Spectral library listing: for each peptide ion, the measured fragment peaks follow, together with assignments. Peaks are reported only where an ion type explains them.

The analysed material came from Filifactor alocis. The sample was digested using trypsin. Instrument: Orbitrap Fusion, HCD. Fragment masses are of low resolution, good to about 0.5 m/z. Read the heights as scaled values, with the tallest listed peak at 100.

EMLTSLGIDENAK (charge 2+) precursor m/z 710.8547
> (147.16,9) <y1>
> (233.07,31) <a2>
> (242.97,11) <b2-H2O>
> (261.00,41) <b2>
> (315.17,6) <y3-NH3>
> (332.15,6) <y3>
> (346.09,7) <a3>
> (356.12,11) <b3-H2O>
> (374.01,14) <b3>
> (430.13,7) <y8++>
> (443.20,10) <y4-H2O>
> (457.08,20) <b4-H2O>
> (461.13,13) <y4>
> (462.25,5) <y4 isotope>
> (544.22,10) <b5-H2O>
> (576.24,19) <y5>
> (577.15,9) <y5 isotope>
> (689.33,11) <y6>
> (690.22,5) <y6 isotope>
> (746.32,100) <y7>
> (747.31,35) <y7 isotope>
> (859.31,37) <y8>
> (860.27,15) <y8 isotope>
> (946.39,58) <y9>
> (947.46,26) <y9 isotope>
> (1029.59,5) <y10-H2O>
> (1047.47,68) <y10>
> (1048.41,32) <y10 isotope>
> (1160.44,21) <y11>
> (1161.50,12) <y11 isotope>
Assignment confidence: 99%

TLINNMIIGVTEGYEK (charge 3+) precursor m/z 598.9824
> (187.14,32) <a2>
> (215.08,19) <b2>
> (258.08,7) <y2-H2O>
> (363.59,5) <y6++>
> (496.16,30) <y4>
> (538.27,10) <b5-H2O>
> (539.26,20) <b5-NH3>
> (556.20,43) <b5>
> (625.15,24) <y5>
> (626.27,12) <y5 isotope>
> (669.26,14) <b6-H2O>
> (687.28,42) <b6>
> (688.28,13) <b6 isotope>
> (708.29,7) <y6-H2O>
> (726.27,67) <y6>
> (727.25,29) <y6 isotope>
> (783.39,13) <b7-NH3>
> (800.40,12) <b7>
> (825.32,15) <y7>
> (864.35,6) <y8-H2O>
> (882.37,100) <y8>
> (883.29,56) <y8 isotope>
> (995.38,73) <y9>
> (996.36,53) <y9 isotope>
> (1108.58,10) <y10>
Assignment confidence: 99%

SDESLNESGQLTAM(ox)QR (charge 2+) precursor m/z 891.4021
> (174.94,16) <a2 or y1>
> (203.10,40) <b2>
> (303.03,26) <y2>
> (332.09,38) <b3>
> (401.10,45) <b4-H2O>
> (419.06,22) <b4>
> (450.18,32) <y3>
> (504.27,11) <y9++ or a5>
> (521.20,47) <y4>
> (522.30,18) <y4 isotope>
> (622.24,76) <y5>
> (623.27,39) <y5 isotope>
> (629.32,11) <b6-NH3>
> (646.22,13) <b6>
> (735.35,44) <y6>
> (736.31,13) <y6 isotope>
> (758.18,15) <b7-NH3>
> (775.29,19) <b7>
> (845.21,17) <b8-NH3>
> (863.36,13) <y7>
> (882.49,25) <precursor-H2O++>
> (920.40,78) <y8>
> (921.29,41) <y8 isotope>
> (1007.42,100) <y9>
> (1008.50,57) <y9 isotope>
> (1136.47,42) <y10>
> (1250.43,49) <y11>
> (1251.45,39) <y11 isotope>
> (1363.53,11) <y12>
Assignment confidence: 99%

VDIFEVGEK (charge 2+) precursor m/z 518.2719
> (147.03,15) <y1>
> (187.08,44) <a2>
> (215.03,51) <b2>
> (281.05,10) <y5++>
> (333.09,37) <y3>
> (415.17,6) <y4-NH3>
> (432.21,37) <y4>
> (433.25,6) <y4 isotope>
> (543.11,10) <y5-H2O>
> (561.26,35) <y5>
> (708.29,100) <y6>
> (709.35,33) <y6 isotope>
> (803.43,6) <y7-H2O>
> (821.33,79) <y7>
> (822.34,34) <y7 isotope>
> (936.37,68) <y8>
> (937.39,35) <y8 isotope>
Assignment confidence: 99%

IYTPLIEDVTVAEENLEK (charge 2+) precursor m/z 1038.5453
> (147.06,19) <y1>
> (249.17,41) <a2>
> (277.07,69) <b2>
> (378.26,27) <b3>
> (503.32,19) <y4>
> (570.30,33) <b5-H2O>
> (588.20,39) <b5>
> (632.22,29) <y5>
> (745.30,27) <y13++>
> (761.21,44) <y6>
> (832.28,54) <y7>
> (833.43,36) <y7 isotope>
> (849.79,92) <y15++>
> (891.50,49) <y16-H2O++>
> (931.48,38) <y8>
> (932.46,28) <y8 isotope>
> (1032.44,94) <y9>
> (1033.44,32) <y9 isotope>
> (1131.51,47) <y10>
> (1132.57,20) <y10 isotope>
> (1246.42,55) <y11>
> (1247.45,50) <y11 isotope>
> (1375.55,100) <y12>
> (1488.60,46) <y13>
> (1489.58,54) <y13 isotope>
> (1698.68,71) <y15>
> (1699.77,36) <y15 isotope>
Assignment confidence: 99%

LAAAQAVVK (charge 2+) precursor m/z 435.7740
> (147.04,15) <y1>
> (157.04,100) <a2>
> (185.11,71) <b2>
> (246.09,9) <y2>
> (256.09,13) <b3>
> (345.29,9) <y3>
> (416.23,14) <y4>
> (417.21,5) <y4 isotope>
> (526.21,4) <b6>
> (527.29,6) <y5-NH3>
> (544.29,12) <y5>
> (615.30,26) <y6>
> (616.43,11) <y6 isotope>
> (686.33,81) <y7>
> (687.40,31) <y7 isotope>
> (757.40,44) <y8>
> (758.37,23) <y8 isotope>
Assignment confidence: 99%